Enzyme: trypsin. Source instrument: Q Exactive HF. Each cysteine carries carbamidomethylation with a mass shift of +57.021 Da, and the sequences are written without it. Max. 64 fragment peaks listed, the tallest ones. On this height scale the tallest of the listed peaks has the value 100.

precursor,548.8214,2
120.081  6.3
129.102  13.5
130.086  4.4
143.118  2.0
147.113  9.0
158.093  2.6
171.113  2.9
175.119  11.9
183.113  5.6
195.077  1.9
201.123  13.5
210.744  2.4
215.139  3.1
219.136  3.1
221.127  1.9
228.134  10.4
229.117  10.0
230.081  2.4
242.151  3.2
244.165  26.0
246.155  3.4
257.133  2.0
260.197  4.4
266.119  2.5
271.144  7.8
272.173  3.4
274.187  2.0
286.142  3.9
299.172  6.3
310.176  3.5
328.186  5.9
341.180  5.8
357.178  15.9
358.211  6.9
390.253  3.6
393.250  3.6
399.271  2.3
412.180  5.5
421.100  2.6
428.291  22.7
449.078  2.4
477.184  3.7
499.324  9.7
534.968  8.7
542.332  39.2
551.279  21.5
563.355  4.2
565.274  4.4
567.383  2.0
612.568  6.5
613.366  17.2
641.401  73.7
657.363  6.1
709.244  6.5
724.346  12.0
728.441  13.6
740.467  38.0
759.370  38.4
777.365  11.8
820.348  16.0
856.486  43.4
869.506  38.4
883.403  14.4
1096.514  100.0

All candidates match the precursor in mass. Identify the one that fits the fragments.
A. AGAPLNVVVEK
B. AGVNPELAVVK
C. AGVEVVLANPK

C, AGVEVVLANPK. Compare the matched b and y ions: 1 for A, 3 for B and 9 for C.

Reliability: secure
Fragment assignments:
ion	m/z
y1	147.113
y2	244.165
y3	358.211
y5	542.332
y6	641.401
y7	740.467
y8	869.506
b3	228.134
b4	357.178
y1-18	129.102
y1-17	130.086
y3-17	341.180
internal GVE	286.142
internal LAN	299.172
internal VEV-18	310.176
internal VEV	328.186